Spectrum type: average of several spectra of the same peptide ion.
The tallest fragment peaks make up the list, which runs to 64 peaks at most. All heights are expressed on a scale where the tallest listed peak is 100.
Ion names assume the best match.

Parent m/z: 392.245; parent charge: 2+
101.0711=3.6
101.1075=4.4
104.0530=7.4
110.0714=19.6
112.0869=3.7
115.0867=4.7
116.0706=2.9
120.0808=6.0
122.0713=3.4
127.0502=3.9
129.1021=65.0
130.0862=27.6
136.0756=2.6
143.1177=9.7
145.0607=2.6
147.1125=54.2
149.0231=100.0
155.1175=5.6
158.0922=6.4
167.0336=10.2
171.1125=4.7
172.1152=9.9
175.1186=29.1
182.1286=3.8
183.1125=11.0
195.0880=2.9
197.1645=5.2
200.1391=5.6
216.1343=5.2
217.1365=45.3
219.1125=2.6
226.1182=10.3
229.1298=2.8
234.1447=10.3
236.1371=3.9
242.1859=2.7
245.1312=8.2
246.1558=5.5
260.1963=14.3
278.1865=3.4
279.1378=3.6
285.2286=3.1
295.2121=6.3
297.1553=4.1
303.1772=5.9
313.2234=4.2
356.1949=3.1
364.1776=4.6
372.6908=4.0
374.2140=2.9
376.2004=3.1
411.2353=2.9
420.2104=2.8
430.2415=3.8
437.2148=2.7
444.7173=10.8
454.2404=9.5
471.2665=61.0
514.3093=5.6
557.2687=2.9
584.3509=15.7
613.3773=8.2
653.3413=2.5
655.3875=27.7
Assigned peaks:
101.0711,imm(Q)
101.1075,a1
112.0869,imm(R-NH3)
158.0922,y1-NH3
175.1186,y1
182.1286,b2-H2O
183.1125,b2-NH3
200.1391,b2
229.1298,y2-NH3
236.1371,y4++
246.1558,y2
285.2286,a3
295.2121,b3-H2O
297.1553,internal-PQA
313.2234,b3
374.2140,y3
454.2404,y4-NH3
471.2665,y4
584.3509,y5
655.3875,y6
Peptide: KAIPQAR
Certainty: 99%
Mods: none
Monoisotopic mass: 782.4763 Da
Matched intensity: 29%
From protein: Glyoxylate/hydroxypyruvate reductase A (ghrA, P75913)
Location: 21-27

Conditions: This one is from Escherichia coli. Fragmentation | HCD.